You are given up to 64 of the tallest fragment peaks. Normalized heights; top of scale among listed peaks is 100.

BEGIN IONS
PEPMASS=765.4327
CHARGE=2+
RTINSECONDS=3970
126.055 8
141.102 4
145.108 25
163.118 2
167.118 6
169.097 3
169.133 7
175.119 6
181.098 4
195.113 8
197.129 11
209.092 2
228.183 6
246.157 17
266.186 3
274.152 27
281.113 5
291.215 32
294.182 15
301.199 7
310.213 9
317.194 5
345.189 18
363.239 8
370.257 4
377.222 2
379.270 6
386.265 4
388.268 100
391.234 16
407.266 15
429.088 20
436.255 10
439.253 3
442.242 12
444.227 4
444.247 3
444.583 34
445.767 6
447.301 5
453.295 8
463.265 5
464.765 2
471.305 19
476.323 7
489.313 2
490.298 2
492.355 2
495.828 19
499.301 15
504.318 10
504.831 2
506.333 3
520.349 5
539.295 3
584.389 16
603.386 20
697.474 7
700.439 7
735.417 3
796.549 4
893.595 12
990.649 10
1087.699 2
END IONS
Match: (itraq4)-EAPPPVLLT(ph)PK(itraq4)
Chance of being right: 0.99
Modified residues: an iTRAQ 4-plex tag on the N-terminus, phosphorylation on T9 and an iTRAQ 4-plex tag on K11 | Formula: C63[13C]6H117N14[15N]2O20P | Monoisotopic mass: 1528.8510 Da | Matched intensity: 68% | Backbone bonds with an ion: 7 of 10 | Protein match: Protein PRRC2A (PRRC2A, P48634) | Species: Homo sapiens
Peak assignments: y2 388.268, y1 291.215, b1 274.152, tag ion 145.108, y8-H3PO4^2 495.828, y3-H3PO4 471.305, b2 345.189, a1 246.157, y4-H3PO4 584.389, internal PPPV 391.234, internal PPVL 407.266, internal PPV 294.182, b3 442.242, y7-H3PO4 893.595, internal PV 197.129, internal PPPVL 504.318, y8-H3PO4 990.649, internal PVL 310.213, internal PP 195.113, internal PV-CO 169.133, y5-H3PO4 697.474, internal PP-CO 167.118, y7-H3PO4^2 447.301, a2 317.194, internal PPVLL 520.349, y2-H2O 370.257, internal AP-CO 141.102, y6-H3PO4 796.549, b4 539.295, internal AP 169.097, y6-NH3^2 439.253, b6 735.417, y9-H3PO4 1087.699

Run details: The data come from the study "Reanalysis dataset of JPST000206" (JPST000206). The biological material was derived from Homo sapiens. IMAC phosphopeptide enrichment, iTRAQ labelling (metastatic 116/117, parent 114/115), SCX fractionation, reversed-phase LC-MS/MS on LTQ Orbitrap Velos with HCD or CID fragmentation. Recorded for this sample: strain: HCT116; material: cells; extract: IMAC phosphopeptide enrichment; itraq mix: metastatic clone (116, 117) and non-metastatic parent clone (114, 115). Peptides were produced with trypsin as the protease. For these measurements the instrument was LTQ Orbitrap Velos.